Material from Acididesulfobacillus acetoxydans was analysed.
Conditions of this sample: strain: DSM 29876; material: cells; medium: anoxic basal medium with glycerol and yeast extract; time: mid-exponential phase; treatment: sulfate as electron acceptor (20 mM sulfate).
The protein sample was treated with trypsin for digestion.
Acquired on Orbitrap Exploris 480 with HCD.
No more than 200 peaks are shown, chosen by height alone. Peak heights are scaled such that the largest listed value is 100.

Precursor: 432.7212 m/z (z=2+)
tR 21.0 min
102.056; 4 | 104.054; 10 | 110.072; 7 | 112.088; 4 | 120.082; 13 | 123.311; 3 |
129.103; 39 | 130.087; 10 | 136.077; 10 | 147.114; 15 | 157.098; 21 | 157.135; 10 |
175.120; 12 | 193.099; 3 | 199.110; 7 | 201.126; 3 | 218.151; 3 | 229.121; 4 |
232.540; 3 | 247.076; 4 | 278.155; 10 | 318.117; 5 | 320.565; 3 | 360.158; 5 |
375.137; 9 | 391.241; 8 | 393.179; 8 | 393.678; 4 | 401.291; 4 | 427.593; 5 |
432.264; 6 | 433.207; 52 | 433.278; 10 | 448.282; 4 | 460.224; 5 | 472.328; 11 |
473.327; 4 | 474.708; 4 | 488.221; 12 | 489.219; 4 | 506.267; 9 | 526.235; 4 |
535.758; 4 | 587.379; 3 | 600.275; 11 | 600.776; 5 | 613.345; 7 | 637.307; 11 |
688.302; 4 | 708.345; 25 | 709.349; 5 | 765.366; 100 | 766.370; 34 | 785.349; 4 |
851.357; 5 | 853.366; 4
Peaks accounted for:
| m/z | ion |
|---|---|
| 147.114 | y1 +K |
| 278.155 | y2 +M |
| 391.241 | y3 +L |
| 506.267 | y4 +D |
| 637.307 | y5 +M |
| 708.345 | y6 +A |
| 765.366 | y7 +G |
| 157.098 | b2 +VG |
| 130.087 | y1-NH3 |
| 129.103 | a2 |
| 201.126 | int DL-CO |
| 229.121 | int DL |
| 247.076 | int MD |
| 360.158 | int MDL |
| 375.137 | int GAMD |
| 104.054 | Imm-M |
| 709.349 | y6+i |
| 766.370 | y7+i |
First choice: VGAMDLMK
Match confidence: 99%
Close rivals: none in contention
PTMs: none
Elemental formula: C36H65N9O11S2
Theoretical neutral mass: 863.4245 Da
Backbone bonds with an ion: 7 of 7
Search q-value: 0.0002
Protein's organism: Acididesulfobacillus acetoxydans